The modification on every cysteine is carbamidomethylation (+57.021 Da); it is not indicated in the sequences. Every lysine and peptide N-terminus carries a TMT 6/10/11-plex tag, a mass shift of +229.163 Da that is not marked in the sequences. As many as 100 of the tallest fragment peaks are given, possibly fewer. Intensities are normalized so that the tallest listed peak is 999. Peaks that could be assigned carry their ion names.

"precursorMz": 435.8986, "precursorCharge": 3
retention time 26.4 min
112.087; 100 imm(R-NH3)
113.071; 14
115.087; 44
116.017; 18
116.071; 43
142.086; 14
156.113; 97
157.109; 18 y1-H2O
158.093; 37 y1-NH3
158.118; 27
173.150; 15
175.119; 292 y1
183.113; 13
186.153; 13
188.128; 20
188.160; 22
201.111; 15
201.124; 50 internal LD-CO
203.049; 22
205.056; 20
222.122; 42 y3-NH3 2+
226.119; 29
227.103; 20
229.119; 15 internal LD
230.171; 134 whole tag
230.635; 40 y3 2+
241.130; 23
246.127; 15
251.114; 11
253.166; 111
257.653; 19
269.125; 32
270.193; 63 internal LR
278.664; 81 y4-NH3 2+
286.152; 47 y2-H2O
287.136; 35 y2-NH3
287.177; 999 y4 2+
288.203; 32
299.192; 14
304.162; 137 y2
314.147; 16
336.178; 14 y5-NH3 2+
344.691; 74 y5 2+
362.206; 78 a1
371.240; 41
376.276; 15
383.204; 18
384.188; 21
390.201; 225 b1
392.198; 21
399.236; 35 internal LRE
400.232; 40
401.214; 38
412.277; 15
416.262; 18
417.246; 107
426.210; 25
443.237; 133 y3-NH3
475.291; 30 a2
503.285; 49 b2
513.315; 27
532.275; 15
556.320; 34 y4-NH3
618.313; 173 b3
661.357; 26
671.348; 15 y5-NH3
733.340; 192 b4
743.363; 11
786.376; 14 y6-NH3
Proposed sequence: CLDDLRER
P(correct): 99%
PTMs: only the fixed ones; Formula: C50[13C]4H93N16[15N]O18S; Calculated monoisotopic mass: 1304.6710 Da; Error: +2.3 ppm; Protein: Elongation factor-like GTPase 1 (Efl1, Q8C0D5); Taxon: Mus musculus

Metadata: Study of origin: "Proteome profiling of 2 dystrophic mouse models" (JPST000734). The sample was taken from Mus musculus. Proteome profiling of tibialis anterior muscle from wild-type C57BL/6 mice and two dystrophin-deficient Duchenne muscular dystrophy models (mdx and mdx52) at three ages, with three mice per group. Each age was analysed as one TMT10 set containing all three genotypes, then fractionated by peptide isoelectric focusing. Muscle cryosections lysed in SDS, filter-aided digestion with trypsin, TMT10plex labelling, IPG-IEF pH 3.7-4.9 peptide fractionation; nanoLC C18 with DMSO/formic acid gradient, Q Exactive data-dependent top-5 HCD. Conditions of this sample: strain: C57BL/6 background; material: tibialis anterior muscle; health: mixed: healthy and Duchenne muscular dystrophy models; time: 16 weeks of age; multiplexed genotypes: wild type, mdx, mdx52 (3 mice each); fraction: IEF fraction 48. The peptides result from digestion with trypsin. The measurements used Q Exactive as the mass spectrometer and HCD for fragmentation.